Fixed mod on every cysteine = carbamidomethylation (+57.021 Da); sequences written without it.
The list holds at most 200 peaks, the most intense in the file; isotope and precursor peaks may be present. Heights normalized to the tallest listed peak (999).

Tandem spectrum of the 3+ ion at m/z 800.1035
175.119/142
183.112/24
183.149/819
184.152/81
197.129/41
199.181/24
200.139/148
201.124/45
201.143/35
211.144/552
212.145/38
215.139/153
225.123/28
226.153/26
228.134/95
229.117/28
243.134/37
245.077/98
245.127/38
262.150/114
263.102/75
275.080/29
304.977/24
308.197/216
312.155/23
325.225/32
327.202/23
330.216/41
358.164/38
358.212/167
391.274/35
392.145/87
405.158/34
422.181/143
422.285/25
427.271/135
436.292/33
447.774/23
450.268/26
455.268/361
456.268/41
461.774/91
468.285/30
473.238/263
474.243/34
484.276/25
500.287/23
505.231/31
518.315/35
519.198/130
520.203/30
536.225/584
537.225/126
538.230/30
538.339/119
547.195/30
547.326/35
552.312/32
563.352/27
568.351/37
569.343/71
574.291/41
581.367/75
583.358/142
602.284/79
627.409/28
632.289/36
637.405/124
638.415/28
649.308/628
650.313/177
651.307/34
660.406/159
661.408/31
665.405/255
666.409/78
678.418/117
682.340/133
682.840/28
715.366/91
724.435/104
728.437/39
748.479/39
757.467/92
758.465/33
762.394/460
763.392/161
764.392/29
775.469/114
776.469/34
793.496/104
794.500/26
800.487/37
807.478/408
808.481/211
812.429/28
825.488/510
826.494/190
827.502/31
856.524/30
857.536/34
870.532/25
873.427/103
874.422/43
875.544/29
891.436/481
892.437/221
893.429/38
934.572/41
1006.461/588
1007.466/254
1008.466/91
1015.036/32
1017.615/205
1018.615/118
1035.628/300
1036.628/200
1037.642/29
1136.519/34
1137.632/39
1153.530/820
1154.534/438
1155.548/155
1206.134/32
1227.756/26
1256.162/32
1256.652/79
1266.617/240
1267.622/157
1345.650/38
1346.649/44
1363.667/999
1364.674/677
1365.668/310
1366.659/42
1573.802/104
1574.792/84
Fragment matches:
175.12,y1 +R
262.15,y2 +S
422.18,y3 +C
536.23,y4 +N
649.31,y5 +I
762.39,y6 +L
891.44,y7 +E
1006.46,y8 +D
1153.53,y9 +F
1266.62,y10 +L
1363.67,y11 +P
682.34,y11++
1573.80,y13 +PL
243.13,b2 +EL
468.29,b4 +KP
678.42,b6 +PL
825.49,b7 +F
461.77,b8++ +P
1035.63,b9 +L
518.32,b9++
245.13,y2-NH3
405.16,y3-NH3
519.20,y4-NH3
632.29,y5-NH3
873.43,y7-H2O
1345.65,y11-H2O
1346.65,y11-NH3
225.12,b2-H2O
450.27,b4-H2O
547.33,b5-H2O
660.41,b6-H2O
807.48,b7-H2O
1017.62,b9-H2O
1227.76,b11-H2O
215.14,a2
183.15,internal PL-CO
200.14,internal IN-CO
211.14,internal PL
226.15,internal KP
228.13,internal IN
245.08,internal DE
263.10,internal FD
275.08,internal NC
308.20,internal PPL
358.16,internal DEL
358.21,internal PLF
392.15,internal FDE
436.29,internal LKPP
455.27,internal PPLF
473.24,internal PLFD
505.23,internal LFDE
568.35,internal PLFPL
602.28,internal PLFDE
665.41,internal PPLFPL
715.37,internal PLFDEL
184.15,internal PL-CO isotope
201.14,internal IN-CO isotope
212.15,internal PL isotope
456.27,internal PPLF isotope
474.24,internal PLFD isotope
520.20,y4-NH3 isotope
537.23,y4 isotope
538.23,y4 2nd isotope
650.31,y5 isotope
661.41,b6-H2O isotope
666.41,internal PPLFPL isotope
682.84,y11++ isotope
763.39,y6 isotope
764.39,y6 2nd isotope
808.48,b7-H2O isotope
826.49,b7 isotope
827.50,b7 2nd isotope
874.42,y7-H2O isotope
892.44,y7 isotope
1007.47,y8 isotope
1008.47,y8 2nd isotope
1018.62,b9-H2O isotope
1036.63,b9 isotope
1154.53,y9 isotope
1267.62,y10 isotope
1364.67,y11 isotope
1365.67,y11 2nd isotope
Candidate: ELKPPLFPLPLFDELINCSR, probability 99%
Modifications: only the fixed ones
Molecular formula: C112H176N26O30S
Precursor mass error: +5.0 ppm
Matched intensity: 85%
Backbone bonds with an ion: 16 of 19
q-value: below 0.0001
Order taken from the database: E1-L2, K3-P4, P5-L6

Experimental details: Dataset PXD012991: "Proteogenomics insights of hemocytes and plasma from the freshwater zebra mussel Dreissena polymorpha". Species: Dreissena polymorpha. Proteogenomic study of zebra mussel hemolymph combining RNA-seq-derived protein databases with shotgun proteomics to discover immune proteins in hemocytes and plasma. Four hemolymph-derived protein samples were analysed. Proteolysis was carried out with trypsin. Which instrument? Q Exactive.